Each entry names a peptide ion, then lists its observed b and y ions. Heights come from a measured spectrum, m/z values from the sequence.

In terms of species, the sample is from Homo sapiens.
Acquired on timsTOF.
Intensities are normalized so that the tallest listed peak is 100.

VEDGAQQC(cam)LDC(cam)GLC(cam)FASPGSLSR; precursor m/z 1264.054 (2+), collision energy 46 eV
1) (262.151,100%) y2
2) (600.262,47%) b6
3) (616.341,49%) y6
4) (703.373,83%) y7
5) (888.352,45%) b8
6) (921.479,82%) y9
7) (1001.436,31%) b9
8) (1081.510,86%) y10
9) (1116.463,60%) b10
10) (1446.599,54%) b13

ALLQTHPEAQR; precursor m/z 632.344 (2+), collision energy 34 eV
1) (298.213,31%) b3
2) (374.215,17%) y3
3) (426.271,32%) b4
4) (503.257,13%) y4
5) (527.319,54%) b5
6) (600.310,100%) y5
7) (664.378,25%) b6
8) (737.369,47%) y6
9) (838.417,31%) y7
10) (890.473,23%) b8
11) (966.475,18%) y8
12) (1079.559,12%) y9
13) (1089.569,13%) b10

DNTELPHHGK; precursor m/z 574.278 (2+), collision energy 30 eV
1) (460.167,100%) b4
2) (478.252,31%) y4
3) (575.305,48%) y5
4) (688.389,50%) y6
5) (807.363,52%) b7
6) (817.432,40%) y7

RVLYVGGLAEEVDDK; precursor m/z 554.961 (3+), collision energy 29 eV
1) (316.200,60%) b5++
2) (377.167,97%) y3
3) (532.324,72%) b4
4) (605.278,52%) y5
5) (631.393,36%) b5
6) (688.414,25%) b6
7) (734.320,78%) y6
8) (745.436,74%) b7
9) (805.357,100%) y7
10) (858.520,48%) b8
11) (918.441,41%) y8
12) (929.557,44%) b9
13) (975.463,46%) y9
14) (1032.484,57%) y10

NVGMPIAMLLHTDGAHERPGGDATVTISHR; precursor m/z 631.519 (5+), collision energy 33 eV
1) (214.119,43%) b2
2) (271.140,36%) b3
3) (312.178,40%) y2
4) (356.709,53%) y6++
5) (399.210,47%) y3
6) (402.181,28%) b4
7) (407.233,17%) y7++
8) (512.294,42%) y4
9) (613.342,88%) y5
10) (683.863,28%) y13++
11) (697.352,23%) b13++
12) (712.410,27%) y6
13) (748.384,43%) y14++
14) (813.458,24%) y7
15) (814.395,12%) b8
16) (816.914,17%) y15++
17) (852.432,24%) y16++
18) (880.943,19%) y17++
19) (884.495,20%) y8
20) (894.432,22%) b17++
21) (938.456,38%) y18++
22) (972.483,30%) b18++
23) (988.980,64%) y19++
24) (1021.009,25%) b19++
25) (1049.520,18%) b20++
26) (1056.543,15%) y10
27) (1057.510,83%) y20++
28) (1113.565,21%) y11
29) (1114.052,100%) y21++
30) (1170.594,17%) y22++
31) (1171.062,15%) b23++
32) (1236.114,23%) y23++
33) (1271.633,17%) y24++

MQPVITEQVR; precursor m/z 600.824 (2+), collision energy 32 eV
1) (260.106,22%) b2
2) (357.159,9%) b3
3) (456.228,14%) b4
4) (531.289,21%) y4
5) (569.312,13%) b5
6) (632.336,14%) y5
7) (670.359,10%) b6
8) (745.420,45%) y6
9) (844.489,13%) y7
10) (941.541,100%) y8
11) (1069.600,8%) y9

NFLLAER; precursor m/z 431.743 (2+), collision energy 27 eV
1) (375.199,46%) y3
2) (375.203,18%) b3
3) (488.283,100%) y4
4) (488.287,61%) b4
5) (559.324,33%) b5
6) (748.435,18%) y6

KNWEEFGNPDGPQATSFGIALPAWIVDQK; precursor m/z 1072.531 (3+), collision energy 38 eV
1) (275.171,56%) y2
2) (390.198,15%) y3
3) (478.764,56%) y8++
4) (489.267,22%) y4
5) (535.306,23%) y9++
6) (558.267,32%) b4
7) (570.824,46%) y10++
8) (602.351,17%) y5
9) (655.877,57%) y12++
10) (687.310,23%) b5
11) (729.411,58%) y13++
12) (772.927,45%) y14++
13) (823.451,65%) y15++
14) (834.378,18%) b6
15) (836.374,17%) b15++
16) (891.400,20%) b7
17) (953.424,32%) b17++
18) (956.520,100%) y8
19) (971.525,38%) y18++
20) (981.935,37%) b18++
21) (1000.036,45%) y19++
22) (1005.442,37%) b8
23) (1038.477,21%) b19++
24) (1069.604,13%) y9
25) (1073.995,32%) b20++
26) (1106.076,35%) y21++
27) (1130.537,30%) b21++
28) (1140.641,37%) y10
29) (1191.608,25%) y23++
30) (1217.522,25%) b10
31) (1253.725,21%) y11
32) (1307.622,27%) b24++
33) (1310.747,26%) y12
34) (1364.164,35%) b25++
35) (1371.596,32%) b12
36) (1413.698,28%) b26++
37) (1457.815,24%) y13
38) (1471.211,33%) b27++
39) (1544.246,8%) y28++
40) (1544.847,15%) y14
41) (1570.692,11%) b14
42) (1645.895,20%) y15

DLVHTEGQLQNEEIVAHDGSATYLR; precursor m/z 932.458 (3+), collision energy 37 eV
1) (695.336,59%) b6
2) (880.416,62%) b8
3) (882.432,52%) y8
4) (958.479,96%) y17++
5) (1019.490,73%) y9
6) (1051.019,94%) y19++
7) (1122.530,100%) b21++
8) (1234.594,23%) y22++
9) (1235.601,87%) b11
10) (1302.680,57%) y12

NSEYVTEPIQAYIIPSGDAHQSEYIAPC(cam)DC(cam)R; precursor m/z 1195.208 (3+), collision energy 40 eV
1) (331.125,51%) b3
2) (335.150,100%) y2
3) (494.188,26%) b4
4) (593.257,47%) b5
5) (694.304,35%) b6
6) (707.260,19%) y5
7) (823.347,52%) b7
8) (891.381,24%) y7
9) (920.400,40%) b8
10) (981.907,64%) y17++
11) (1033.484,30%) b9
12) (1038.449,94%) y18++
13) (1094.991,33%) y19++
14) (1161.542,35%) b10
15) (1176.523,54%) y20++
16) (1212.041,40%) y21++
17) (1232.579,32%) b11
18) (1381.139,36%) y24++
19) (1395.643,27%) b12
20) (1439.182,34%) b26++
21) (1445.660,24%) y25++
22) (1496.184,22%) y26++
23) (1508.727,22%) b13
24) (1545.718,51%) y27++
25) (1621.811,48%) b14
26) (1627.250,37%) y28++

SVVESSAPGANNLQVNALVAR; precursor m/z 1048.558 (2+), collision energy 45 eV
1) (502.251,64%) b5
2) (643.389,77%) y6
3) (660.320,100%) b7
4) (870.516,62%) y8
5) (1436.797,52%) y14

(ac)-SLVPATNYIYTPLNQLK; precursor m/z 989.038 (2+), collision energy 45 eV
1) (243.134,48%) b2
2) (342.202,69%) b3
3) (388.255,79%) y3
4) (439.255,61%) b4
5) (611.340,69%) b6
6) (712.435,75%) y6
7) (725.383,79%) b7
8) (813.483,25%) y7
9) (888.446,58%) b8
10) (976.546,100%) y8
11) (1001.530,28%) b9
12) (1089.630,43%) y9
13) (1164.594,69%) b10
14) (1252.694,46%) y10
15) (1366.737,48%) y11
16) (1467.784,37%) y12
17) (1635.874,39%) y14

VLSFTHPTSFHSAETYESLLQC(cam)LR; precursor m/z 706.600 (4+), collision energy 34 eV
1) (288.203,12%) y2
2) (345.192,18%) y5++
3) (401.734,18%) y6++
4) (448.234,15%) y3
5) (548.308,14%) b5
6) (576.292,100%) y4
7) (685.367,15%) b6
8) (689.376,58%) y5
9) (771.373,17%) b14++
10) (802.460,12%) y6
11) (821.897,15%) b15++
12) (889.492,44%) y7
13) (903.428,7%) b16++
14) (967.950,14%) b17++
15) (1011.466,20%) b18++
16) (1018.535,8%) y8
17) (1068.008,9%) b19++
18) (1070.012,8%) y18++
19) (1117.568,8%) b10
20) (1124.550,6%) b20++
21) (1181.598,5%) y9
22) (1189.066,11%) y20++
23) (1262.600,12%) y21++
24) (1411.689,4%) y11

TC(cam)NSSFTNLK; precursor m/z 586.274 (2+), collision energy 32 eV
1) (262.086,47%) b2
2) (475.287,32%) y4
3) (622.356,26%) y5
4) (709.388,54%) y6
5) (796.420,100%) y7
6) (910.463,84%) y8
7) (912.352,73%) b8